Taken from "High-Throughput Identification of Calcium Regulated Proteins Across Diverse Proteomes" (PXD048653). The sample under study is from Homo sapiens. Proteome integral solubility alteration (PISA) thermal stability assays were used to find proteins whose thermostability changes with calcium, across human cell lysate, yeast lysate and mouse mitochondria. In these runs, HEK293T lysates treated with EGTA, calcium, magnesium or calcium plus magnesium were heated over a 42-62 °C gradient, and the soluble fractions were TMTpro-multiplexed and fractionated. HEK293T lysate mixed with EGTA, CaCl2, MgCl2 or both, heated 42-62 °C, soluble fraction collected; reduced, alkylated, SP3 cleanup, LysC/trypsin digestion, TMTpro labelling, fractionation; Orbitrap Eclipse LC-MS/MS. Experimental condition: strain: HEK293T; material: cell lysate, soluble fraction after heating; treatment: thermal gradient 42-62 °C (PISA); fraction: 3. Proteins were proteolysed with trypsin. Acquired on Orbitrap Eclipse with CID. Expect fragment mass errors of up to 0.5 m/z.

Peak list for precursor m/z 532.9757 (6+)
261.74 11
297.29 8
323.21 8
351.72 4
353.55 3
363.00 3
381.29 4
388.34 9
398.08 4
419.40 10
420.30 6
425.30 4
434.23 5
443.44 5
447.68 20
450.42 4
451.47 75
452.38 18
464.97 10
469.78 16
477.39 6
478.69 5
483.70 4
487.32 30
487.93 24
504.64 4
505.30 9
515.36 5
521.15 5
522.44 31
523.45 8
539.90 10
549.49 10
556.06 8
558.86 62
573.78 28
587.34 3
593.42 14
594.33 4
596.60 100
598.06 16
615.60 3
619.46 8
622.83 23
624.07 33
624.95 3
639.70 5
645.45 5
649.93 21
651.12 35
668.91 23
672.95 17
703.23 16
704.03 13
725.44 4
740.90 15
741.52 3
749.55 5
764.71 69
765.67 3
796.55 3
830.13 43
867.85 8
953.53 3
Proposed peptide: [+304.2071]-EFHQAGK[+304.2071]PIGLC[+57.0215]C[+57.0215]IAPVLAAK[+304.2071] (99%)
Modifications: a TMTpro tag on the N-terminus, a TMTpro tag on K7, carbamidomethylation on C12, carbamidomethylation on C13 and a TMTpro tag on K21
Formula: C126[13C]21H241N31[15N]6O36S2
Calculated mass: 3191.8133 Da
Mass error: -0.9 ppm
Explained intensity: 54%
Bonds covered: 9 of 20
Protein match: Glutamine amidotransferase-like class 1 domain-containing protein 3, mitochondrial (GATD3, P0DPI2)
Taxon: Homo sapiens
Precursor neutral mass: 3191.811 Da
Residues the ladder does not order: F2-G10, C13-A15, P16-V17
Fragment ions: 261.74 y(2)++, 297.29 y(3)++, 434.23 b(1), 451.47 y(1), 452.38 y(1) iso1, 505.30 y(2)-NH3, 522.44 y(2), 523.45 y(2) iso1, 558.86 b(10)+++, 593.42 y(3), 594.33 y(3) iso1, 596.60 b(11)+++, 624.07 y(9)++, 649.93 b(12)+++, 740.90 b(14)+++ or y(15)+++, 764.71 b(15)+++, 830.13 b(17)+++